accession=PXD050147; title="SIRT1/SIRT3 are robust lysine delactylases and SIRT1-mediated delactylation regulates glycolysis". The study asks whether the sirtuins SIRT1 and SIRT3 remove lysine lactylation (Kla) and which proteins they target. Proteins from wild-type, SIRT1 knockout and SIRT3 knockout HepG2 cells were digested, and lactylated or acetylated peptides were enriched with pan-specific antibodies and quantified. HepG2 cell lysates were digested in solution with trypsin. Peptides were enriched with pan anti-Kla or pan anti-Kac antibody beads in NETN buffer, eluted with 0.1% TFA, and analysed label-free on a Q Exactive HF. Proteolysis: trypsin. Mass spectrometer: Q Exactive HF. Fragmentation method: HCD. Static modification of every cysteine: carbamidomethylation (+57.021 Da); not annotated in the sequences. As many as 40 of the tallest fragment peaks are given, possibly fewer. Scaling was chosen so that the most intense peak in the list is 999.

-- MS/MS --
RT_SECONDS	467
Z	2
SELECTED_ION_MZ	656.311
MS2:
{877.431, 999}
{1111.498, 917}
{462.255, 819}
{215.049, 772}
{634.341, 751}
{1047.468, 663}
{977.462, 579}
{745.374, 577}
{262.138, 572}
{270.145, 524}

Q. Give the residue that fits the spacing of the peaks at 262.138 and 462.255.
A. The spacing of 200.117 matches lysine (K) with lactylation, whose residue mass is 200.116.

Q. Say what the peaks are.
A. 262.138 is y2, 270.145 is b3-18, 462.255 is y3, 634.341 is y5, 745.374 is y6-17, 877.431 is y7, 1111.498 is y9

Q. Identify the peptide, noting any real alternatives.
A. VTSM[Oxidation]DQTAK[Lactyl]DK (0.85) or none of these (0.15)